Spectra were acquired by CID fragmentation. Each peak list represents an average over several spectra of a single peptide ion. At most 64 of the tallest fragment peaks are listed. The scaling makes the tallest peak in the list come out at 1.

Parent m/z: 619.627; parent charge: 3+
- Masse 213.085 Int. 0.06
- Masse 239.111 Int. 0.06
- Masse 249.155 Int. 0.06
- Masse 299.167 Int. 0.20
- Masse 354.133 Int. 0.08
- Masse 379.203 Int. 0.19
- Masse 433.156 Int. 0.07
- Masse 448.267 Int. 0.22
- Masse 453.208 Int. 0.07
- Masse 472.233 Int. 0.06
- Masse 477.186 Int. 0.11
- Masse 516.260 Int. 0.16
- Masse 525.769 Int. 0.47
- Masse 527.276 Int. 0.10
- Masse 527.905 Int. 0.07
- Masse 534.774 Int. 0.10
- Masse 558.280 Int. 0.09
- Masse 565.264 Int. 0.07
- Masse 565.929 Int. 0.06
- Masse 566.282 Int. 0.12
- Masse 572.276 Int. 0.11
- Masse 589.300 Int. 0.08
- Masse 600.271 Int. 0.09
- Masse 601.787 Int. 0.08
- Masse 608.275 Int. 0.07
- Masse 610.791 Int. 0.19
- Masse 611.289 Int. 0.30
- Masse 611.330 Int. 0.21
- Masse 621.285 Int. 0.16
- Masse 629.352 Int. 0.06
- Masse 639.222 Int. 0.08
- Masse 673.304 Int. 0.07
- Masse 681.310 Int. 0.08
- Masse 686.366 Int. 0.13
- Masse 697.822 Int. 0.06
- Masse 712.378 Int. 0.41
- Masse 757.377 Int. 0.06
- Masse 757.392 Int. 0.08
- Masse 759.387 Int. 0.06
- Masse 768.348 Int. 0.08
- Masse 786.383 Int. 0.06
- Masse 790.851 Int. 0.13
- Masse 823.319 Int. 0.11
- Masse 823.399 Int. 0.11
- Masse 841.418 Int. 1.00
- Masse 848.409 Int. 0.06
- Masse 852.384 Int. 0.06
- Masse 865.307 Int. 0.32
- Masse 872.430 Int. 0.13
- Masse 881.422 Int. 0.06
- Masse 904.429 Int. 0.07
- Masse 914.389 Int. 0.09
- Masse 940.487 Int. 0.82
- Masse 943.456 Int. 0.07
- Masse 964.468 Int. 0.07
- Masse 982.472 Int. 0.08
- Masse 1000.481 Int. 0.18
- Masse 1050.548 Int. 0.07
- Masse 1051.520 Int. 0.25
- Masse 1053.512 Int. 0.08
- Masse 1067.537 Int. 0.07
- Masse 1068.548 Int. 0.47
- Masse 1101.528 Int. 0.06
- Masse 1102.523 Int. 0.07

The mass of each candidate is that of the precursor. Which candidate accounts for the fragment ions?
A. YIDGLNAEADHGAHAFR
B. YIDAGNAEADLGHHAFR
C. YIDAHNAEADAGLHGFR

YIDAHNAEADAGLHGFR, choice C.

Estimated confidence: 99%
Matched peaks: 379.203 (y3+) | 516.260 (y4+) | 790.851 (y15++) | 872.430 (y8+) | 686.366 (y6+) | 572.276 (y11++) | 600.271 (b5+) | 914.389 (b8+) | 768.348 (b15++) | 757.392 (y7+) | 565.264 (y16+++) | 943.456 (y9+) | 697.822 (y13++) | 472.233 (y9++) | 249.155 (a2+) | 629.352 (y5+)